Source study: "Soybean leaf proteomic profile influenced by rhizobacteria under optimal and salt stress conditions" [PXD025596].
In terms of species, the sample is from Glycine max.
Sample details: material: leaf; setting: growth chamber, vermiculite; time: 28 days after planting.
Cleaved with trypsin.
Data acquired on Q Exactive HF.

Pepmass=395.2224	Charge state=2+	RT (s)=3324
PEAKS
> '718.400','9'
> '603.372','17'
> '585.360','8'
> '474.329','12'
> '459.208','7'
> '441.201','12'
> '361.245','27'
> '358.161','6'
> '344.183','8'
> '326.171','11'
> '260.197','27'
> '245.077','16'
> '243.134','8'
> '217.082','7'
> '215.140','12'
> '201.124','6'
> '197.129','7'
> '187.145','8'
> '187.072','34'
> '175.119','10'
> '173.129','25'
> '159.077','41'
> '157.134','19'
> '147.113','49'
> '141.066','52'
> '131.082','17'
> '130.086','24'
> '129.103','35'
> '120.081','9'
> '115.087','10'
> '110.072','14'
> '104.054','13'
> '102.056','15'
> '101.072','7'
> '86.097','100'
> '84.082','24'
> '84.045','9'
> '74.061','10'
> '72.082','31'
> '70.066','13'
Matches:
1) ADELTLK (99%)
Modifications: none | Monoisotopic mass: 788.4280 Da | Precursor mass error: +2.9 ppm | Backbone bonds with an ion: 6 of 6 | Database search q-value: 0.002
Peak identities:
74.061 → immonium T
84.045 → immonium E-H2O
84.082 → immonium K-NH3
86.097 → immonium L/I
102.056 → immonium E
129.103 → y1-H2O+
130.086 → y1-NH3+
147.113 → y1+
159.077 → a2+
187.072 → b2+
187.145 → internal LT-CO
197.129 → internal LT-H2O
215.140 → internal LT
217.082 → internal DE-CO
243.134 → internal EL
245.077 → internal DE
260.197 → y2+
326.171 → internal ELT-H2O
344.183 → internal ELT
358.161 → internal DEL
361.245 → y3+
459.208 → internal DELT
474.329 → y4+
585.360 → y5-H2O+
603.372 → y5+
718.400 → y6+